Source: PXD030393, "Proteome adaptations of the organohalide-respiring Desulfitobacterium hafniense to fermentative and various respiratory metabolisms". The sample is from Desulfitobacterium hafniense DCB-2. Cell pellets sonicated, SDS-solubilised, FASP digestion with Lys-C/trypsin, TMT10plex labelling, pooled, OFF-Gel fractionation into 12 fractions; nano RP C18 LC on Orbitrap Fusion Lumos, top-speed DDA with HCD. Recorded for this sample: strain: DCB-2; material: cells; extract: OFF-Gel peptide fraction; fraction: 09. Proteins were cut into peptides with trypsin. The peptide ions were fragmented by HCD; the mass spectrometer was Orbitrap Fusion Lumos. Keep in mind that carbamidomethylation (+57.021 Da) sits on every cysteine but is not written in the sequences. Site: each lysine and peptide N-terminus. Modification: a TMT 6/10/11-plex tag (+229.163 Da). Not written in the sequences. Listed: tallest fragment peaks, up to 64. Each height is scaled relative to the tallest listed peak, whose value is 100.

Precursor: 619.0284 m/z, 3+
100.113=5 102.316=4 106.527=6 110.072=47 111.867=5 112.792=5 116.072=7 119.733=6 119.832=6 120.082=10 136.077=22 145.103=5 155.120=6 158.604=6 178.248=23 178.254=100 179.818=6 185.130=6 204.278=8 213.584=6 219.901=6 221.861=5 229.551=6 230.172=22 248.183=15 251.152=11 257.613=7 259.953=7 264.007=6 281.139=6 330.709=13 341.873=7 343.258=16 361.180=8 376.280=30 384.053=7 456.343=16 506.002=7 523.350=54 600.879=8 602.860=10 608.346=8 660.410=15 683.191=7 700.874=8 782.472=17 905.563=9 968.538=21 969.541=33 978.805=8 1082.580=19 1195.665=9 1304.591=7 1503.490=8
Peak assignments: y2 523.35, immonium H 110.07, y1 376.28, immonium Y 136.08, cleaved tag 230.17, b6 968.54, b7 1082.58, b4 782.47, b1 343.26, b2 456.34, y3 660.41, y3++ 330.71, immonium F 120.08, b8 1195.67
Peptide call: LLYYADNLHFK (prob. 99%)
Chemical formula: C84[13C]8H137N17[15N]2O21
Taxon: Desulfitobacterium hafniense
Order not shown by the fragments: A5-D6